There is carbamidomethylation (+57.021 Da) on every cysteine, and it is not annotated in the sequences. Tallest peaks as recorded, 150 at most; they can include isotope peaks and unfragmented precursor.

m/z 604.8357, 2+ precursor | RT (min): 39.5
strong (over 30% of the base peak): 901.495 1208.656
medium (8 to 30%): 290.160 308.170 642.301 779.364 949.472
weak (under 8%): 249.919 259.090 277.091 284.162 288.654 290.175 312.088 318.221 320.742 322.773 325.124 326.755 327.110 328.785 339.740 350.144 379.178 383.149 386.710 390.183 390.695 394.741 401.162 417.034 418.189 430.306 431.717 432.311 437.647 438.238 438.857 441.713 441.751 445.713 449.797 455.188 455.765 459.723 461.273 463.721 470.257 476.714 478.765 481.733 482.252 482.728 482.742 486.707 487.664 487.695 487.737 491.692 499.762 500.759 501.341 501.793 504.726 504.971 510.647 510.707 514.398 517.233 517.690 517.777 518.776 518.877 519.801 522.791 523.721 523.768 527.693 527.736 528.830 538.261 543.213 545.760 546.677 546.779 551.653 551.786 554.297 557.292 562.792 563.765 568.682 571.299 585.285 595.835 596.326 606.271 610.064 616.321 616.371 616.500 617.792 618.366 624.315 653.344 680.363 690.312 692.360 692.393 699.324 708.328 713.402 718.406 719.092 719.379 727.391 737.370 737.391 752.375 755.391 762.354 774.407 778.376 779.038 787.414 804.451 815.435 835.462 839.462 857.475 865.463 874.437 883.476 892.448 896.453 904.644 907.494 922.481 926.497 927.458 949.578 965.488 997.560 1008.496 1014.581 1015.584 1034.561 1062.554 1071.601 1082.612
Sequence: HGLPSTDALGLK (confidence 99%)
Elemental formula: C53H89N15O17; Calculated monoisotopic mass: 1207.6561 Da; Error: +0.6 ppm; Intensity explained: 54%; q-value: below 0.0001; Neutral mass: 1207.657 Da
Assigned peaks: precursor (1208.656); y9 (901.495); b3 (308.170); b3-H2O (290.160); b8 (779.364); b10 (949.472); y11 (1071.601); y5 (501.341); b9 (892.448); b7 (708.328); y10 (1014.581); y10 13C (1015.584); internal-PSTDAL (585.285); b9-H2O (874.437); b8++ (390.183); precursor-H2O++ (595.835); precursor-NH3++ (596.326); y8 (804.451); y6 (616.371); b11 (1062.554); y4 (430.306); y10-NH3 (997.560); y9-H2O (883.476); b7-H2O (690.312); y8-NH3 (787.414); a11 (1034.561)

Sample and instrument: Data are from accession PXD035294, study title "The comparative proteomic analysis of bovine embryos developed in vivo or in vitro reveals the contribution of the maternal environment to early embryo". organism=Bos taurus. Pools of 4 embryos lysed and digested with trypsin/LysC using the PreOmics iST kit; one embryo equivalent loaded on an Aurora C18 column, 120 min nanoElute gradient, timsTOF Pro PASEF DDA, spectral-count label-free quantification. Experimental condition: material: pool of 4 embryos; time: blastocyst. Cleaved with trypsin. For these measurements the instrument was timsTOF.